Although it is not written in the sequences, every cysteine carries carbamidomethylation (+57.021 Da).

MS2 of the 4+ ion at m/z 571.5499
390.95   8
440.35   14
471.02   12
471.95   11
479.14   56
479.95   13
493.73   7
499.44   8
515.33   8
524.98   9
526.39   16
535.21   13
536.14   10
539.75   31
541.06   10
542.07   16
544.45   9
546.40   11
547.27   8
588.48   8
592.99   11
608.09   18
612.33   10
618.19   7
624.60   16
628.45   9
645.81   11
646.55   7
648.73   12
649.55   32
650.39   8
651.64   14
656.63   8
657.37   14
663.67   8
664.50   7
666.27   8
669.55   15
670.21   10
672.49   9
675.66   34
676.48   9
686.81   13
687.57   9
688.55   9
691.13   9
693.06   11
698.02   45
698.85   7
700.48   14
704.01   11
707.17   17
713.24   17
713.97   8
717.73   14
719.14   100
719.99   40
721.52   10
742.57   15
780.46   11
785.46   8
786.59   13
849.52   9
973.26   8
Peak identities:
m/z 546.40: y5+
m/z 780.46: y7+ +PH
m/z 390.95: y7++
m/z 535.21: y9++ +EC
m/z 592.99: y10++ +D
m/z 649.55: y11++ +L
m/z 479.14: y12+++ +H
m/z 786.59: y13++ +H
m/z 973.26: y16++ +M(+15.99)II
m/z 719.14: y18+++ +PL
m/z 849.52: b7+
m/z 493.73: b8++ +H
m/z 608.09: b10++ +LD
m/z 672.49: b11++ +E
m/z 675.66: b17+++
m/z 666.27: y6-NH3+
Top hit: KPLM(+15.99)IIHHLDECPHSQALK, 99%
Formula: C100H163N29O28S2; Mass error: +1.8 ppm; Bond coverage: 11 of 18; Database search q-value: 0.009; Source protein: Anterior gradient protein 2 homolog (AGR2, O95994); Residues: 70-88; Protein's organism: Homo sapiens; Order taken from the database: P2-L3, M4-I6, P13-H14, S15-A17, L18-K19

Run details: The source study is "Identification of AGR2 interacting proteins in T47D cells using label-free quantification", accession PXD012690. Organism: Homo sapiens. Conditions of this sample: strain: T47D; material: cell lysate pull-down eluate; medium: DMEM high glucose with 10% fetal bovine serum. Protease for the digest: trypsin. Mass spectrometer LTQ Orbitrap Velos, fragmentation CID. MS2 resolution: low (0.5 m/z tolerance).